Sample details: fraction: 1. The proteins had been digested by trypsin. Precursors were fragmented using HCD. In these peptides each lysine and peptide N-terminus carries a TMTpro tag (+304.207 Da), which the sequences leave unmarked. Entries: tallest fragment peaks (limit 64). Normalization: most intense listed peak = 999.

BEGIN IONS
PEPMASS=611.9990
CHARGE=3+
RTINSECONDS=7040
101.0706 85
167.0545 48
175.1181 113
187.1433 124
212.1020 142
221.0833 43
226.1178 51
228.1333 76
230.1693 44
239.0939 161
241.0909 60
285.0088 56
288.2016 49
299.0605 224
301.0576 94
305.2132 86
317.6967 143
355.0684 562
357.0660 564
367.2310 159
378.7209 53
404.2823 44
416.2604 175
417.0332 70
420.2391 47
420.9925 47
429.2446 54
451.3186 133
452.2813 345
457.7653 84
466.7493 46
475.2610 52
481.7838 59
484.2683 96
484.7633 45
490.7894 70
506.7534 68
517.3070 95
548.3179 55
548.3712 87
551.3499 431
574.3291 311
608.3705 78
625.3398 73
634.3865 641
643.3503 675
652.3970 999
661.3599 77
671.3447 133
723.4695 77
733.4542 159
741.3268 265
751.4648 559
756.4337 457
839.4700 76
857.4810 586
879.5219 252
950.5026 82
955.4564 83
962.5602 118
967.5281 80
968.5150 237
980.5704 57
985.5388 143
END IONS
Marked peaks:
652.3970: b3
643.3503: y7-98
634.3865: b3-18
857.4810: y9-98
751.4648: b4
756.4337: y8-98
551.3499: b2
452.2813: b1
574.3291: y6
741.3268: y7
879.5219: b5
416.2604: y4
733.4542: b4-18
985.5388: y10-98
962.5602: b6-18
175.1181: y1
517.3070: y5
305.2132: intact tag
101.0706: immonium Q
955.4564: y9
723.4695: a4
228.1333: internal-VQ
980.5704: b6
429.2446: y9-98^2
378.7209: y8-98^2
288.2016: y2
Interpretation: FVTVQTIS(+79.97)GTGALR
Assignment confidence: 99%
Not ruled out: none
Modifications: phosphorylation on S8
Elemental formula: C72[13C]7H134N19[15N]2O26P
Monoisotopic mass: 1832.9722 Da
Matched intensity: 62%
Stretches of unproven order: G11-A12